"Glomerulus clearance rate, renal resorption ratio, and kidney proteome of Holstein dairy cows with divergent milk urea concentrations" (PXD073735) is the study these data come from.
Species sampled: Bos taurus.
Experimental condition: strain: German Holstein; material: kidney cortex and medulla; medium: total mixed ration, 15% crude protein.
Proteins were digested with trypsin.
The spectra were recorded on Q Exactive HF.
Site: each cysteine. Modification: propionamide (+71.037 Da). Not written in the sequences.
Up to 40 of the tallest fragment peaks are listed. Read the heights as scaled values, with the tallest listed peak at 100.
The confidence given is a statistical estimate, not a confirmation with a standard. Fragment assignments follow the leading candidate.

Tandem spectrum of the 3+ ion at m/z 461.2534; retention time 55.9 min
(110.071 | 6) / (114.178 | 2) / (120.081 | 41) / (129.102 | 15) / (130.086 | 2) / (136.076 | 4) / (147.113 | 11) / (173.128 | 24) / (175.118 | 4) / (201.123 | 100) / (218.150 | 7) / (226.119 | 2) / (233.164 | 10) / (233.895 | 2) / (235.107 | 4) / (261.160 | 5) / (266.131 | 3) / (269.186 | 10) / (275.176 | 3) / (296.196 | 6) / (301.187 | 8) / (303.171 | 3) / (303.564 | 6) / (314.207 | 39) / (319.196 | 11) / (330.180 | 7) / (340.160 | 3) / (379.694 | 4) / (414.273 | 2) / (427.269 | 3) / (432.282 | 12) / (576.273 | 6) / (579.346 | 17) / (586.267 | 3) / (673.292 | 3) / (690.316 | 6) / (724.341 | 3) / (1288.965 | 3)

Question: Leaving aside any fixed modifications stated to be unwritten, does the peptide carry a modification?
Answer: The answer is no.

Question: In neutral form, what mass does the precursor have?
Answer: Result 1380.738 Da; calc: (m/z − 1.00728) × 3.

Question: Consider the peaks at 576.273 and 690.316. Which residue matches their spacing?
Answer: A residue mass of 114.043, that of asparagine (N), matches the observed gap of 114.043.

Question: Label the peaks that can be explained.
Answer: 201.12 = y2-NH3, 120.08 = Imm-F, 579.35 = y5, 129.10 = y1-H2O, 432.28 = y4, 319.20 = y3, 147.11 = y1, 233.16 = int IF-CO, 301.19 = y3-H2O, 218.15 = y2, 330.18 = a3, 576.27 = b5, 690.32 = b6, 261.16 = int IF, 673.29 = b6-NH3, 340.16 = b3-H2O, 414.27 = y4-H2O, 130.09 = y1-NH3, 226.12 = b2-NH3

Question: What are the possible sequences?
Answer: NKDAFNIFLTAK
Reliability: 0.99